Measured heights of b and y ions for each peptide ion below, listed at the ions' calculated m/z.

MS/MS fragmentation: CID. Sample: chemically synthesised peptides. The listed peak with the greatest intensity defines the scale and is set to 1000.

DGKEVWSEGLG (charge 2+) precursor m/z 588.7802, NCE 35
189.123 ... 20 (y(2)) | 246.145 ... 40 (y(3)) | 301.151 ... 30 (b(3)) | 375.187 ... 60 (y(4)) | 430.193 ... 50 (b(4)) | 462.219 ... 440 (y(5)) | 494.722 ... 230 (b(9)^2) | 502.756 ... 20 (y(9)^2) | 529.262 ... 670 (b(5)) | 531.267 ... 20 (y(10)^2)
551.264 ... 1000 (b(10)^2) | 648.299 ... 530 (y(6)) | 715.341 ... 650 (b(6)) | 747.367 ... 40 (y(7)) | 802.373 ... 110 (b(7)) | 876.410 ... 30 (y(8)) | 931.416 ... 180 (b(8)) | 988.437 ... 230 (b(9))

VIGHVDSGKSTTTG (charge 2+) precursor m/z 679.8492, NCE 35
213.160 ... 10 (b(2)) | 278.135 ... 30 (y(3)) | 379.182 ... 100 (y(4)) | 407.240 ... 220 (b(4)) | 447.246 ... 10 (b(9)^2) | 466.214 ... 30 (y(5)) | 476.733 ... 20 (y(10)^2) | 506.309 ... 340 (b(5)) | 541.285 ... 40 (b(11)^2) | 545.262 ... 230 (y(11)^2)
573.773 ... 1000 (y(12)^2) | 591.809 ... 200 (b(12)^2) | 594.309 ... 50 (y(6)) | 621.336 ... 270 (b(6)) | 630.315 ... 170 (y(13)^2) | 642.333 ... 320 (b(13)^2) | 651.331 ... 110 (y(7)) | 708.367 ... 60 (b(7)) | 738.363 ... 240 (y(8)) | 765.389 ... 60 (b(8))
853.390 ... 580 (y(9)) | 893.484 ... 140 (b(9)) | 952.458 ... 400 (y(10)) | 980.516 ... 20 (b(10)) | 1081.564 ... 70 (b(11)) | 1089.517 ... 30 (y(11)) | 1146.539 ... 130 (y(12)) | 1182.611 ... 30 (b(12))

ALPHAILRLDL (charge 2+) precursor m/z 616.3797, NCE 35
419.240 ... 30 (b(4)) | 436.777 ... 20 (b(8)^2) | 475.793 ... 60 (y(8)^2) | 490.277 ... 30 (b(5)) | 493.319 ... 30 (b(9)^2) | 516.314 ... 40 (y(4)) | 524.319 ... 1000 (y(9)^2) | 550.832 ... 110 (b(10)^2) | 580.861 ... 10 (y(10)^2) | 603.361 ... 20 (b(6))
629.398 ... 50 (y(5)) | 716.445 ... 20 (b(7)) | 742.482 ... 80 (y(6)) | 813.519 ... 160 (y(7)) | 950.578 ... 30 (y(8)) | 1047.631 ... 40 (y(9))

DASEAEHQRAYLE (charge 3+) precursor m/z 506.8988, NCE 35
148.060 ... 30 (y(1)) | 187.071 ... 110 (b(2)) | 261.145 ... 30 (y(2)) | 274.103 ... 20 (b(3)) | 424.208 ... 20 (y(3)) | 458.735 ... 10 (y(7)^2) | 474.183 ... 10 (b(5)) | 495.245 ... 410 (y(4)) | 523.257 ... 30 (y(8)^2) | 548.244 ... 20 (b(10)^2)
558.775 ... 120 (y(9)^2) | 623.297 ... 100 (y(10)^2) | 629.776 ... 140 (b(11)^2) | 666.813 ... 1000 (y(11)^2) | 686.318 ... 350 (b(12)^2) | 702.331 ... 10 (y(12)^2)

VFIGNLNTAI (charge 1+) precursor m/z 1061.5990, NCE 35
418.230 ... 26 (y(4)) | 531.314 ... 92 (y(5)) | 644.377 ... 342 (b(6)) | 645.357 ... 53 (y(6)) | 702.378 ... 118 (y(7)) | 758.420 ... 224 (b(7)) | 815.462 ... 553 (y(8)) | 859.467 ... 408 (b(8)) | 930.504 ... 1000 (b(9)) | 962.531 ... 39 (y(9))

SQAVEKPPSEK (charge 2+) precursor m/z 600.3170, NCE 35
216.098 ... 380 (b(2)) | 276.155 ... 30 (y(2)) | 287.135 ... 550 (b(3)) | 343.198 ... 20 (y(6)^2) | 363.187 ... 30 (y(3)) | 370.701 ... 20 (b(7)^2) | 386.203 ... 230 (b(4)) | 407.719 ... 10 (y(7)^2) | 457.253 ... 110 (y(8)^2) | 460.240 ... 70 (y(4))
492.772 ... 630 (y(9)^2) | 515.246 ... 610 (b(5)) | 527.264 ... 40 (b(10)^2) | 556.801 ... 190 (y(10)^2) | 557.293 ... 1000 (y(5)) | 643.341 ... 80 (b(6)) | 685.388 ... 480 (y(6)) | 740.394 ... 60 (b(7)) | 814.430 ... 880 (y(7)) | 837.446 ... 20 (b(8))
913.499 ... 520 (y(8)) | 924.479 ... 70 (b(9)) | 984.536 ... 830 (y(9)) | 1053.521 ... 130 (b(10))

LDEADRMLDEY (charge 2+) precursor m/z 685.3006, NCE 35
229.118 ... 70 (b(2)) | 311.124 ... 70 (y(2)) | 358.161 ... 60 (b(3)) | 426.151 ... 190 (y(3)) | 429.198 ... 40 (b(4)) | 472.729 ... 50 (b(8)^2) | 530.242 ... 130 (b(9)^2) | 539.235 ... 80 (y(4)) | 544.225 ... 50 (b(5)) | 571.245 ... 110 (y(9)^2)
594.764 ... 1000 (b(10)^2) | 628.759 ... 30 (y(10)^2) | 670.275 ... 80 (y(5)) | 700.326 ... 110 (b(6)) | 826.376 ... 90 (y(6)) | 831.367 ... 180 (b(7)) | 941.403 ... 100 (y(7)) | 944.451 ... 760 (b(8)) | 1012.440 ... 80 (y(8)) | 1059.478 ... 400 (b(9))
1141.483 ... 70 (y(9)) | 1188.520 ... 220 (b(10)) | 1256.510 ... 20 (y(10))

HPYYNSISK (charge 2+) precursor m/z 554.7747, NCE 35
234.145 ... 50 (y(2)) | 235.119 ... 290 (b(2)) | 381.664 ... 10 (b(6)^2) | 434.261 ... 80 (y(4)) | 486.245 ... 1000 (y(8)^2) | 548.304 ... 20 (y(5)) | 711.367 ... 90 (y(6)) | 762.321 ... 10 (b(6)) | 874.430 ... 290 (y(7)) | 875.405 ... 330 (b(7))
962.437 ... 30 (b(8)) | 971.483 ... 310 (y(8))

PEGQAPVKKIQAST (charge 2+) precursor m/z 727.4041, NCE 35
227.103 ... 70 (b(2)) | 284.124 ... 130 (b(3)) | 388.237 ... 60 (y(7)^2) | 406.193 ... 40 (y(4)) | 412.183 ... 150 (b(4)) | 437.771 ... 30 (y(8)^2) | 468.269 ... 20 (b(9)^2) | 483.220 ... 300 (b(5)) | 486.298 ... 30 (y(9)^2) | 519.277 ... 30 (y(5))
521.816 ... 40 (y(10)^2) | 524.811 ... 60 (b(10)^2) | 580.273 ... 180 (b(6)) | 585.846 ... 20 (y(11)^2) | 588.840 ... 530 (b(11)^2) | 614.356 ... 530 (y(12)^2) | 624.359 ... 590 (b(12)^2) | 647.372 ... 200 (y(6)) | 667.875 ... 1000 (b(13)^2) | 678.878 ... 130 (y(13)^2)
679.341 ... 180 (b(7)) | 775.467 ... 110 (y(7)) | 807.436 ... 150 (b(8)) | 874.536 ... 40 (y(8)) | 935.531 ... 170 (b(9)) | 971.588 ... 810 (y(9)) | 1042.625 ... 220 (y(10)) | 1048.615 ... 230 (b(10)) | 1170.684 ... 10 (y(11)) | 1176.674 ... 60 (b(11))
1227.706 ... 60 (y(12)) | 1247.711 ... 10 (b(12))

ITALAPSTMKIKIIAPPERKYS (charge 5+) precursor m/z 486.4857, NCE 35
215.139 ... 222 (b(2)) | 391.892 ... 111 (y(10)^3) | 397.208 ... 56 (y(3)) | 434.591 ... 333 (y(11)^3) | 438.732 ... 222 (y(7)^2) | 474.251 ... 111 (y(8)^2) | 530.793 ... 278 (y(9)^2) | 550.672 ... 333 (b(16)^3) | 587.335 ... 389 (y(10)^2) | 592.346 ... 111 (y(15)^3)
621.357 ... 111 (y(16)^3) | 651.382 ... 56 (y(11)^2) | 654.382 ... 1000 (b(7)) | 678.071 ... 667 (b(19)^3) | 715.082 ... 278 (y(19)^3)

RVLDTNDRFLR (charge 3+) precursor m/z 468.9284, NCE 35
175.119 ... 50 (y(1)) | 288.203 ... 40 (y(2)) | 296.190 ... 200 (y(4)^2) | 353.703 ... 20 (y(5)^2) | 369.261 ... 30 (b(3)) | 410.725 ... 10 (y(6)^2) | 435.271 ... 60 (y(3)) | 461.249 ... 1000 (y(7)^2) | 484.288 ... 540 (b(4)) | 485.757 ... 150 (b(8)^2)
518.762 ... 20 (y(8)^2) | 559.291 ... 40 (b(9)^2) | 575.304 ... 50 (y(9)^2) | 585.336 ... 20 (b(5)) | 615.833 ... 120 (b(10)^2) | 624.838 ... 80 (y(10)^2) | 699.378 ... 10 (b(6)) | 814.405 ... 50 (b(7))